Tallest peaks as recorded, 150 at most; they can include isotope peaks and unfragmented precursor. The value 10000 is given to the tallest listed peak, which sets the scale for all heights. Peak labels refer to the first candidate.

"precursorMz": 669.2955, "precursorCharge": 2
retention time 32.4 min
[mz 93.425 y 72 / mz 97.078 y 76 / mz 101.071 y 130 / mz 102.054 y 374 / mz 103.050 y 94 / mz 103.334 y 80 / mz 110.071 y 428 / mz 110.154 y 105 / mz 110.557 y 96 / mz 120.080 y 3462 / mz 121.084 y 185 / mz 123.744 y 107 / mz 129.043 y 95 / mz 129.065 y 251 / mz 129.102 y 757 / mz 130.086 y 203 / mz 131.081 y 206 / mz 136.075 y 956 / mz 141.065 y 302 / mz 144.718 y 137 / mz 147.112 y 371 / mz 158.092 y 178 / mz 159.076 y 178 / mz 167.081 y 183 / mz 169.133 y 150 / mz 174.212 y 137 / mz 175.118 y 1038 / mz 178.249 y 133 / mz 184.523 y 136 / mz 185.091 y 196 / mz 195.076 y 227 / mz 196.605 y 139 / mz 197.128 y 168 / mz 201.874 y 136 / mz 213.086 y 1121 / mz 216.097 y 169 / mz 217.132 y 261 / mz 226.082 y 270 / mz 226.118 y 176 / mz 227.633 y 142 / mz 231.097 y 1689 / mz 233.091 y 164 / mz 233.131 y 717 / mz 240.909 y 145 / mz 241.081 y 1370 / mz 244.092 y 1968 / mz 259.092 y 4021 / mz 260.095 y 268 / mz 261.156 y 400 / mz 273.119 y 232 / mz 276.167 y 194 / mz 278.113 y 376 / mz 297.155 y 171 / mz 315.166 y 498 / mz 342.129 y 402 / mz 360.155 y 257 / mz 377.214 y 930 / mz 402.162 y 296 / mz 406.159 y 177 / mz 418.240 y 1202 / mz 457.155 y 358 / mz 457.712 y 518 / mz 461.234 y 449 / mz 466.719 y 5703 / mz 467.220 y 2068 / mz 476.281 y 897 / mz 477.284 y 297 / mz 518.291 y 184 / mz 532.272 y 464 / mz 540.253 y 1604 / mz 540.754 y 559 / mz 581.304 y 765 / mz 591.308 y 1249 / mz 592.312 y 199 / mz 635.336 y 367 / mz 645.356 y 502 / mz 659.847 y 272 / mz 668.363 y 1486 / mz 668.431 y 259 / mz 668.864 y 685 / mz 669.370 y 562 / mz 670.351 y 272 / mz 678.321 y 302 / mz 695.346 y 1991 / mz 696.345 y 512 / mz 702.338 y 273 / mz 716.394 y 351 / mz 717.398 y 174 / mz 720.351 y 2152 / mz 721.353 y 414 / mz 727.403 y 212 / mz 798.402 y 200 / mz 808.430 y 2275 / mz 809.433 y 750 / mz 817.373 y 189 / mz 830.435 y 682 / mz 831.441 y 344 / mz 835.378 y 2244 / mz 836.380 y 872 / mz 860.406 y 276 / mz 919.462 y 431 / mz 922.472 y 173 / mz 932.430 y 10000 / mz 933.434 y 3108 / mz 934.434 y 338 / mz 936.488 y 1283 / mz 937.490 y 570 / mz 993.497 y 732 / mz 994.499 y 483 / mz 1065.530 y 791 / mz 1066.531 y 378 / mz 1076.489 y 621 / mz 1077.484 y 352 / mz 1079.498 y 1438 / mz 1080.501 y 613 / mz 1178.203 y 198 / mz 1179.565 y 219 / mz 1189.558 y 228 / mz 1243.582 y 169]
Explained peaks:
- y1, 175.118
- y2, 276.167
- y3, 377.214
- y4, 476.281
- y5, 591.308
- y6, 720.351
- y7, 835.378
- y8, 932.430
- y8++, 466.719
- y9, 1079.498
- y9++, 540.253
- b2, 259.092
- b3, 406.159
- y1-NH3, 158.092
- y6-H2O, 702.338
- y7-H2O, 817.373
- y8-H2O++, 457.712
- b2-H2O, 241.081
- a1, 102.054
- a2, 231.097
- internal-PD-CO, 185.091
- internal-PD, 213.086
- internal-PDE, 342.129
- internal-FPD, 360.155
- internal-PDED, 457.155
- immonium F, 120.080
- immonium F M+1, 121.084
- b2 M+1, 260.095
- y8++ M+1, 467.220
- y4 M+1, 477.284
- y9++ M+1, 540.754
- y5 M+1, 592.312
- y6 M+1, 721.353
- y7 M+1, 836.380
- y8 M+1, 933.434
- y8 M+2, 934.434
- y9 M+1, 1080.501
Best candidate: EEFPDEDVTTR - almost certain, 99%
Formula: C56H84N14O24
Calculated mass: 1336.5783 Da
Explained intensity: 60%
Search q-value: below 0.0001
Stretches of unproven order: none
Probable co-eluting peptide: AGDVYNALAAENK (2+, m/z 668.33): b2 129.065, y1 147.112, b3 244.092, y2 261.156, y4 461.234, y5 532.272, y6 645.356, y7 716.394, y8 830.435, y9 993.497

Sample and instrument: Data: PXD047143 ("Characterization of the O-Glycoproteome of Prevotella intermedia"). Biological source: Prevotella intermedia ATCC 25611 = DSM 20706. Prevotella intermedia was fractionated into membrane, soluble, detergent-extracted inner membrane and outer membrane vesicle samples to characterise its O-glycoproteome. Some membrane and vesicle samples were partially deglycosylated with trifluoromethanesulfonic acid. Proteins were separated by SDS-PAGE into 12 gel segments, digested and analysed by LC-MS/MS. The protease used was trypsin. The mass spectrometer was Orbitrap Fusion Lumos.